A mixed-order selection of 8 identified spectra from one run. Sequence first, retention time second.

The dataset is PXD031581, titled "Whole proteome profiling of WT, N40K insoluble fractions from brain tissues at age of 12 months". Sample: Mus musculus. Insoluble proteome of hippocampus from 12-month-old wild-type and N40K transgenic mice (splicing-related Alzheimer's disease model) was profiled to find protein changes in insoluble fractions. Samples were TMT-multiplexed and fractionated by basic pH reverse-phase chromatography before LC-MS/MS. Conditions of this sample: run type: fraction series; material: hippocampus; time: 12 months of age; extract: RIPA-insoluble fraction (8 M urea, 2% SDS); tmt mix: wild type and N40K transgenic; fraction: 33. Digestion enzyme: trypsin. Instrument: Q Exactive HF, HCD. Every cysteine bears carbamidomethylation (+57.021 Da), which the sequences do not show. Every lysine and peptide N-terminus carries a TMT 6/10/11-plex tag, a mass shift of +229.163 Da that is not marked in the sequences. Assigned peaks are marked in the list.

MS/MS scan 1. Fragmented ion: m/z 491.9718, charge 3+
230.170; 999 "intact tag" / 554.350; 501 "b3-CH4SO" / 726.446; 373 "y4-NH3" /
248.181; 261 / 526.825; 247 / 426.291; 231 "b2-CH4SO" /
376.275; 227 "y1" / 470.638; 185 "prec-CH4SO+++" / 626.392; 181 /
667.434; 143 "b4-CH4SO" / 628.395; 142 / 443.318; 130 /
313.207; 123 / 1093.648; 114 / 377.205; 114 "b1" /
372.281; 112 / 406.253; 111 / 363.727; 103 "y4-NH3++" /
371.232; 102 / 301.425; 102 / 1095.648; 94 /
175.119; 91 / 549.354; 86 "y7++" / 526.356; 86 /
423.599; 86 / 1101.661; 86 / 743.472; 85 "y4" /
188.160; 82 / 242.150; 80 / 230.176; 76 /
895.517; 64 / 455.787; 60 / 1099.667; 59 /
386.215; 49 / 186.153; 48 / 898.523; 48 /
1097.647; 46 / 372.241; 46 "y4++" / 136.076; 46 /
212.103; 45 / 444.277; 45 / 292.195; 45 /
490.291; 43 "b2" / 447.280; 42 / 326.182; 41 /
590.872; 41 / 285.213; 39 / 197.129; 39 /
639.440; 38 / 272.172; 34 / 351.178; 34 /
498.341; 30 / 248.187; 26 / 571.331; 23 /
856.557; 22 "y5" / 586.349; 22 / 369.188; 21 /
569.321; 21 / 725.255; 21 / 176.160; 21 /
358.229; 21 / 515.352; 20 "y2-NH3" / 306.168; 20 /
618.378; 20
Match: M[Oxidation]LQIPNRK 99%
Elution time: 36.9 minutes

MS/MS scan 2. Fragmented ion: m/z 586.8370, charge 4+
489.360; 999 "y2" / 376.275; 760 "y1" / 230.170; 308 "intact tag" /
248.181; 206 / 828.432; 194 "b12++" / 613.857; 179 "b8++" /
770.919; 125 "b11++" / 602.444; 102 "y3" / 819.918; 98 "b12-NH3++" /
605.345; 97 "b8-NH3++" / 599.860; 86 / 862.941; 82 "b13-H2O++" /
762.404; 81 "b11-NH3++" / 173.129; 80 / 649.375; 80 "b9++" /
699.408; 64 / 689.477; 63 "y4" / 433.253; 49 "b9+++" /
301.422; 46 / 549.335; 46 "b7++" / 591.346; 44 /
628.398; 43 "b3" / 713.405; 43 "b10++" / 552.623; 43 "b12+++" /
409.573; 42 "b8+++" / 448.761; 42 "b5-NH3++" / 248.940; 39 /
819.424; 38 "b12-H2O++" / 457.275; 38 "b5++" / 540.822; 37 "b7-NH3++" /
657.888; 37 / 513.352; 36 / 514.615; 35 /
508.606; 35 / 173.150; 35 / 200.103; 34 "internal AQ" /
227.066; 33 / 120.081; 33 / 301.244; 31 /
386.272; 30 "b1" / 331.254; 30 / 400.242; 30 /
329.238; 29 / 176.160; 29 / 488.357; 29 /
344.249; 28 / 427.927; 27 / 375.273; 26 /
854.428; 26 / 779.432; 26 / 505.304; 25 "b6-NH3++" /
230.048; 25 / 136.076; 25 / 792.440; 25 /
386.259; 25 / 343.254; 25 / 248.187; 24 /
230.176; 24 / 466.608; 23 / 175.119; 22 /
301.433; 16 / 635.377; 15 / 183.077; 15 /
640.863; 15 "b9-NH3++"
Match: RIERELAEAQDDSILK 99%
Elution time: 51.8 minutes

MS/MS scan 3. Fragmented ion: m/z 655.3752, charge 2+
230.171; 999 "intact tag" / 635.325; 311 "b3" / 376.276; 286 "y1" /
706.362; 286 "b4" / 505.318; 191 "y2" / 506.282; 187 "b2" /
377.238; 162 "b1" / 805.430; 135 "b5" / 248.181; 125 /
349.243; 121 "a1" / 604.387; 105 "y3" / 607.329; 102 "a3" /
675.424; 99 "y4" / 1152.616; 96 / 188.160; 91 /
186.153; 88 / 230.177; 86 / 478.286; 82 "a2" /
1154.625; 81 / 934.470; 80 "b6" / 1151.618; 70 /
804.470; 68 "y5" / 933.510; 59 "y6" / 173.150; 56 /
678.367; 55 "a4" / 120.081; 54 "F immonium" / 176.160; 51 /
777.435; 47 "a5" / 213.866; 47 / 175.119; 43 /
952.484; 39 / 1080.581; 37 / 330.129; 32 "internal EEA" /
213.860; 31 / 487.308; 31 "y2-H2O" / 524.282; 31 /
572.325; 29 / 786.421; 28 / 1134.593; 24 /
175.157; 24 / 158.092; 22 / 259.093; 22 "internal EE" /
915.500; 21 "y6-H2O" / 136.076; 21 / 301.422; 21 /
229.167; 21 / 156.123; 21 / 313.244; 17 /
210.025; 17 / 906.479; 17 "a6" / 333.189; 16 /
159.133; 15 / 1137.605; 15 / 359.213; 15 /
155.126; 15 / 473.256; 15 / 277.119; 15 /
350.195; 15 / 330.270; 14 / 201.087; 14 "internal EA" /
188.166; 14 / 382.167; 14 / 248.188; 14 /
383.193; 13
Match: FEEAVEK 99%
Elution time: 41.4 minutes

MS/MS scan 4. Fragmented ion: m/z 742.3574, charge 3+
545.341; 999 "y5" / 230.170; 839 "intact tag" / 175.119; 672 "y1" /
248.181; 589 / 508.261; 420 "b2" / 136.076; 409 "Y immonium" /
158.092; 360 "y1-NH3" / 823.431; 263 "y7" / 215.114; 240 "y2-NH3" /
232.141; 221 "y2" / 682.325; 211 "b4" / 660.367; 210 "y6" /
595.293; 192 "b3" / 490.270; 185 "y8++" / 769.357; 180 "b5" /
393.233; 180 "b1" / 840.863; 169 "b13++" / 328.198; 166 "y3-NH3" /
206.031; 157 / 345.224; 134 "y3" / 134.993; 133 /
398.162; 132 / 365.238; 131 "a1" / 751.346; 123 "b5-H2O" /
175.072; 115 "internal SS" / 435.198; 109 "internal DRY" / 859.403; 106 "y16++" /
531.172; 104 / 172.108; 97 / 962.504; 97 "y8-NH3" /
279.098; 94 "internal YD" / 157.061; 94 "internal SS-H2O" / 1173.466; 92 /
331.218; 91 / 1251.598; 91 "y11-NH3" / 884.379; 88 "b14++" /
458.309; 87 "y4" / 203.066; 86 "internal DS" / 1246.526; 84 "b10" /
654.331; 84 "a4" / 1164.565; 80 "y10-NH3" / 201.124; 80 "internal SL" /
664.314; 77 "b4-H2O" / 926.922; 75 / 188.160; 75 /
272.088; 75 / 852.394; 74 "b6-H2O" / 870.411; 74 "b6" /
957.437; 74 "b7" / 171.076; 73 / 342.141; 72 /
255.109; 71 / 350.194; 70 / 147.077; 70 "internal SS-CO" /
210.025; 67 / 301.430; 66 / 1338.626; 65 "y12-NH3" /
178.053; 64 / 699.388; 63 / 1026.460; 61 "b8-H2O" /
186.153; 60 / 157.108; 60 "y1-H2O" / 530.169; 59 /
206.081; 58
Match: YDSSSTSSSDRYDSLLGR 99%
Elution time: 40.1 minutes

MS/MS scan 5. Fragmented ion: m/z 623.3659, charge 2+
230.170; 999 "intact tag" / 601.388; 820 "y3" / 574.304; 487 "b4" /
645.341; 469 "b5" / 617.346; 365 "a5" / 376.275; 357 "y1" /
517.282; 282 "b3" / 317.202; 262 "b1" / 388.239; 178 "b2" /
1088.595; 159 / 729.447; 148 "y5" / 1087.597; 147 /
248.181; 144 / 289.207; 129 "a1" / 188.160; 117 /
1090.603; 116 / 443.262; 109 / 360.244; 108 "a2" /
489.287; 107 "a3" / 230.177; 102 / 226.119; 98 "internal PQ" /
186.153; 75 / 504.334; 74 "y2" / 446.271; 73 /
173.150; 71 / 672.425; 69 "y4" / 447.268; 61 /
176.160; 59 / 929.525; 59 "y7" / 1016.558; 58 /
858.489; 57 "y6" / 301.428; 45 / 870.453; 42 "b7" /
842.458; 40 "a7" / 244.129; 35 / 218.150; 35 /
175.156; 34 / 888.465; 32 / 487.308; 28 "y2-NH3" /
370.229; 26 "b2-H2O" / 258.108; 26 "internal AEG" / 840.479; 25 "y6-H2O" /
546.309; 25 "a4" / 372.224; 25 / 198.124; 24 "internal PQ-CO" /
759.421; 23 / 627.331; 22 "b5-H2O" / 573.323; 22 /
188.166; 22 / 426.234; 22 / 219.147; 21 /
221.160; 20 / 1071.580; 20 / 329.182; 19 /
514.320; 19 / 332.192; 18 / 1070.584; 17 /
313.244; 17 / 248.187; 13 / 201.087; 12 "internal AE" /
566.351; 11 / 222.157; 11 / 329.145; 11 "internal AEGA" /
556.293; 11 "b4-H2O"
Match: SAEGAPQK 99%
Elution time: 20.2 minutes

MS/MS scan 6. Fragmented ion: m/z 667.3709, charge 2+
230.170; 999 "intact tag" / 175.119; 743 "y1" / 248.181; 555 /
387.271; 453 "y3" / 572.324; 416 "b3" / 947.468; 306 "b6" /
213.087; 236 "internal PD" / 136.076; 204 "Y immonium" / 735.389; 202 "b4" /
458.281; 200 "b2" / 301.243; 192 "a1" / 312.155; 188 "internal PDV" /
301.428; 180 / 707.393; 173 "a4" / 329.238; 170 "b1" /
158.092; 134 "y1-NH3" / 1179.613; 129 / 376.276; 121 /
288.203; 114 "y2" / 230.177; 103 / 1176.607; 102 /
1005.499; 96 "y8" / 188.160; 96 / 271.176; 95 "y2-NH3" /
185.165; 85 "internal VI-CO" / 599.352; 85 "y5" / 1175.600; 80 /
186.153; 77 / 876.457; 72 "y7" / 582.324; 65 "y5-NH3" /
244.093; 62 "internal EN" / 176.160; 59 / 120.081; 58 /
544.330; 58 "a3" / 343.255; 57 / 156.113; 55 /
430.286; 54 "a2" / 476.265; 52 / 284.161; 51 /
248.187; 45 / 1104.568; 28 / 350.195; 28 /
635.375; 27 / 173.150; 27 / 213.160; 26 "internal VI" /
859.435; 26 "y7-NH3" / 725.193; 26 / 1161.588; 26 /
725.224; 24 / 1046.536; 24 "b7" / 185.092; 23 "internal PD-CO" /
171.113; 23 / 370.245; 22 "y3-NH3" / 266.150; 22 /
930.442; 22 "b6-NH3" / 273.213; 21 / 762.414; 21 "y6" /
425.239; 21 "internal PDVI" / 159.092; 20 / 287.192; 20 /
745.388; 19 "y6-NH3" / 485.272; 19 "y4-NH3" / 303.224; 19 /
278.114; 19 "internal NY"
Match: VENYPDVIR 99%
Elution time: 43.5 minutes

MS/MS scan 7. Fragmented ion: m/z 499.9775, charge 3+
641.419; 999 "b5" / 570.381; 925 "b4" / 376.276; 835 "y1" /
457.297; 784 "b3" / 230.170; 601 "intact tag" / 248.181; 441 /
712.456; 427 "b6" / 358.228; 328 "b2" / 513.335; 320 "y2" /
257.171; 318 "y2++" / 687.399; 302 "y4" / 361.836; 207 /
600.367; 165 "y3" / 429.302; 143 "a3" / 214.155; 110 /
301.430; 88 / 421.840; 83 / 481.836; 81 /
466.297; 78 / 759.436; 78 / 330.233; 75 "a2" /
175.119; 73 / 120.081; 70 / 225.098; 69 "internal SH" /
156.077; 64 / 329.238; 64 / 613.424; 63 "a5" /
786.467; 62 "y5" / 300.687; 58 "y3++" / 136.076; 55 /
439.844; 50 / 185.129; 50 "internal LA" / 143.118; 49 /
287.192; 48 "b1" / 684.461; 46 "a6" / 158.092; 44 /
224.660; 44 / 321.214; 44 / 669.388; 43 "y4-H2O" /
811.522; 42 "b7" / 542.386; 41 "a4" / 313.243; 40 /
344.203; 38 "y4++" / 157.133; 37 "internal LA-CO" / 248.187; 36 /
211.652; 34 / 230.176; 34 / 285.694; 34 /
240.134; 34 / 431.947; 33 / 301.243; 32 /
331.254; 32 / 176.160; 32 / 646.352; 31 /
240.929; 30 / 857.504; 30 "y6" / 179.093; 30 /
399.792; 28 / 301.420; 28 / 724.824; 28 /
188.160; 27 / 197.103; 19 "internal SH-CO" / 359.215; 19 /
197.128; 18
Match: GAVLAAVSSHK 99%
Elution time: 44.0 minutes

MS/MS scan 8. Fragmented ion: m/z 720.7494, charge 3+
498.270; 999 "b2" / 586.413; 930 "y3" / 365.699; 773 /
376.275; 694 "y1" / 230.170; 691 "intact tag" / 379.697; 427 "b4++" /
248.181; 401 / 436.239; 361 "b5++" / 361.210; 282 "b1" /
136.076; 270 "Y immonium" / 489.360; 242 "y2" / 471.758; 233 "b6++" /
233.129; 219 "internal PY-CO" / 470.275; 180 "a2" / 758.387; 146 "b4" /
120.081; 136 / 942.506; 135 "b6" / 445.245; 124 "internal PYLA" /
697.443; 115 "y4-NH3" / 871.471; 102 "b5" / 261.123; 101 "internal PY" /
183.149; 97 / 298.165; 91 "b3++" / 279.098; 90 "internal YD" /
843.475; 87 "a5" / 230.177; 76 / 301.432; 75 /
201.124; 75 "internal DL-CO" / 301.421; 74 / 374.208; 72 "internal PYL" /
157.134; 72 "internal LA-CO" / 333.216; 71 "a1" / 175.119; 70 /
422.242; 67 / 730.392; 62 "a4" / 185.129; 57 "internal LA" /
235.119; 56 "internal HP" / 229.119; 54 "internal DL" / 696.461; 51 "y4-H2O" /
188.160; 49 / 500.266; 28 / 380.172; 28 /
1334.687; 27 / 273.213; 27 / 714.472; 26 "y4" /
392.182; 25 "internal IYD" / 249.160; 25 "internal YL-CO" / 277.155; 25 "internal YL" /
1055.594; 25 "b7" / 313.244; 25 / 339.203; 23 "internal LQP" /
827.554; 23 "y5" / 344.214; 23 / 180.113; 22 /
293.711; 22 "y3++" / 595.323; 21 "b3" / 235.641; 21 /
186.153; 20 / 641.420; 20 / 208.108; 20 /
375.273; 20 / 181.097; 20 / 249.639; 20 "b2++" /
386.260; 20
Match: MHPYLAIYDLQPLK 99%
Elution time: 91.1 minutes